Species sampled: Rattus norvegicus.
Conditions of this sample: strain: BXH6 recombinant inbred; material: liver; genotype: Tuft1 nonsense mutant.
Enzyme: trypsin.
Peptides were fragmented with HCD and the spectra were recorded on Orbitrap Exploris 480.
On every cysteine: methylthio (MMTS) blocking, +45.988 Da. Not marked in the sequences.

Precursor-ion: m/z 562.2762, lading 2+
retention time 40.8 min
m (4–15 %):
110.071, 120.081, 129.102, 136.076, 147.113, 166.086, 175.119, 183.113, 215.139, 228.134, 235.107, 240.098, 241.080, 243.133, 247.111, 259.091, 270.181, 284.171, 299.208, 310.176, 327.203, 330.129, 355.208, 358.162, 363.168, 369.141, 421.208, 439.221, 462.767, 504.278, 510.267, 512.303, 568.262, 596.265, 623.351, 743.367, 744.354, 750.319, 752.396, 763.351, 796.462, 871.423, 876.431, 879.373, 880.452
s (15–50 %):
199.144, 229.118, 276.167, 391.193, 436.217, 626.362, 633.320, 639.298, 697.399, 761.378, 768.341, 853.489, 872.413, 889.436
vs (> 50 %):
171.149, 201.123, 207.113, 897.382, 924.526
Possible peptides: {"SFQQELDTR": "high, 99%"}
PTMs: none | Elemental formula: C47H74N14O18 | Monoisotopic mass: 1122.5306 Da | Precursor mass error: +6.5 ppm | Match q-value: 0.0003 | Protein match: Translin-associated protein X (Tsnax, Q9JHB5) | Residues: 41-49 | Organism: Rattus norvegicus | Observed mass: 1122.538 Da | Order not fixed by the main ion series: S1-F2
Peaks accounted for:
| m/z | ion |
|---|---|
| 175.119 | y1+ +R |
| 276.167 | y2+ +T |
| 391.193 | y3+ +D |
| 504.278 | y4+ +L |
| 633.320 | y5+ +E |
| 761.378 | y6+ +Q |
| 889.436 | y7+ +Q |
| 235.107 | b2+ +SF |
| 363.168 | b3+ +Q |
| 743.367 | y6-H2O+ |
| 744.354 | y6-NH3+ |
| 871.423 | y7-H2O+ |
| 872.413 | y7-NH3+ |
| 436.217 | y7-H2O++ |
| 207.113 | a2+ |
| 358.162 | internal-ELD |
| 120.081 | immonium F |
Probable co-eluting peptide: VVAGVASALAHK (2+, m/z 561.84): y1+ 147.113, b2+ 199.144, b3+ 270.181, y2+ 284.171, b4+ 327.203, y3+ 355.208, y6+ 626.362, y7+ 697.399, y8+ 796.462, y9+ 853.489, y10+ 924.526